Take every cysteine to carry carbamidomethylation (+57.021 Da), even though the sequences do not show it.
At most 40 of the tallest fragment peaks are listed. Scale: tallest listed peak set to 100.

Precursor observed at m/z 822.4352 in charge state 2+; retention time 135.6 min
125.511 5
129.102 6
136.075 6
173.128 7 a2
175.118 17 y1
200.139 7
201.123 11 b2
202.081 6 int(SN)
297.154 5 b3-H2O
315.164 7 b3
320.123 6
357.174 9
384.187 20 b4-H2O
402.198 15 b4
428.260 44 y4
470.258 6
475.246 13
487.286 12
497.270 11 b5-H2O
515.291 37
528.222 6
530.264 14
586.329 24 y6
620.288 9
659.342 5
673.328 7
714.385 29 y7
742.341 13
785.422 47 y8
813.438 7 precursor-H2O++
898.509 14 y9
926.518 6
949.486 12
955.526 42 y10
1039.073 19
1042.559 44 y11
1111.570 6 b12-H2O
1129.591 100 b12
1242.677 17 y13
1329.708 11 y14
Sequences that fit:
  LSNSLSSGLAQASPGVR, firm, 99%
Elemental formula: C68H118N22O25; Monoisotopic mass: 1642.8638 Da; Share of listed intensity explained: 71%; Bonds covered: 12 of 16; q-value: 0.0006; Measured neutral mass: 1642.856 Da

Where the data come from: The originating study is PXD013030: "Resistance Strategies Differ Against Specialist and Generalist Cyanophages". Experimental condition: organism: Synechococcus; treatment: cyanophage infection. The digest was prepared with trypsin. The peptide ions were fragmented by HCD; the mass spectrometer was Q Exactive.